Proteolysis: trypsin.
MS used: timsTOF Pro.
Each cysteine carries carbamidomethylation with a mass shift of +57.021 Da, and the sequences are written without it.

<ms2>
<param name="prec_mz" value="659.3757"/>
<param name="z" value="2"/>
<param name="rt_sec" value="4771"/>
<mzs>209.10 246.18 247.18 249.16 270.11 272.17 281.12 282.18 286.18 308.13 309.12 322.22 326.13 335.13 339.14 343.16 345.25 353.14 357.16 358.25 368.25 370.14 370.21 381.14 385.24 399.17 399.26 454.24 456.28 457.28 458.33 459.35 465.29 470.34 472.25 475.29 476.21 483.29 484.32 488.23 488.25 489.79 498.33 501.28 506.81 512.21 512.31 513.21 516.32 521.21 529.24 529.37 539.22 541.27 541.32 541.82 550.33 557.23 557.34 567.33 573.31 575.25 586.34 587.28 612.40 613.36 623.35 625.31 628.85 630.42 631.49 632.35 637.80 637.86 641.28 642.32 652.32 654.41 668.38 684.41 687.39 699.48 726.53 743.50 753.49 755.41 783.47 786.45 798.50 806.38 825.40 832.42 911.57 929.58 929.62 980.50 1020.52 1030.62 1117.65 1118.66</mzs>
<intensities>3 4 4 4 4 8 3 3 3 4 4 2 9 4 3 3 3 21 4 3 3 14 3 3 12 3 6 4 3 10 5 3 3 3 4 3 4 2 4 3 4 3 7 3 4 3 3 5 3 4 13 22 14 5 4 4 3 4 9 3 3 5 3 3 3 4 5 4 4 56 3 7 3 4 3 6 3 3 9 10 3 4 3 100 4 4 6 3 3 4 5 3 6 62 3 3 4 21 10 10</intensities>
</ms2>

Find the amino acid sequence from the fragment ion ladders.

From precursor m/z 659.3757 and charge 2+, the neutral mass comes to 1316.737 Da.

y series (read from the C-terminus; start 19.018, water plus a proton):
y2 246.18: +227.16 = possibly K + V (order not shown)
y3 345.25: +99.07 = V
y4 458.33: +113.08 = L/I
y5 529.37: +71.04 = A
y6 630.42: +101.05 = T
y7 743.50: +113.08 = L/I
y8 929.58: +186.08 = W
y9 1030.62: +101.04 = T
y10 1117.65: +87.03 = S
Remainder from the last y ion to MH+: 200.09 = possibly A + E (order not shown)

Sequence with mass gaps: [200.09]STWLTALV[227.16]. Mass does not tell L from I, so L stands for either.

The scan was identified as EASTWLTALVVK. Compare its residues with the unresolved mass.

The gap of 200.09 is EA, calculated 200.080.
The gap of 227.16 is VK, calculated 227.163.
Peptide mass: 1316.734 Da (calculated).

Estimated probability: 99%
Assigned peaks: 743.50 = y7, 929.58 = y8, 630.42 = y6, 529.37 = y5, 1030.62 = y9, 385.24 = internal TALV, 1118.66 = y10 M+1, 1117.65 = y10, 399.26 = internal LTAL, 911.57 = y8-H2O, 458.33 = y4, 575.25 = b5, 488.25 = internal STWL, 270.11 = b3-H2O, 472.25 = internal WLTA, 557.23 = b5-H2O, 246.18 = y2, 506.81 = y9-H2O 2+, 550.33 = y10-H2O 2+, 345.25 = y3, 286.18 = internal LTA, 465.29 = y8 2+, 586.34 = y11-NH3 2+, 612.40 = y6-H2O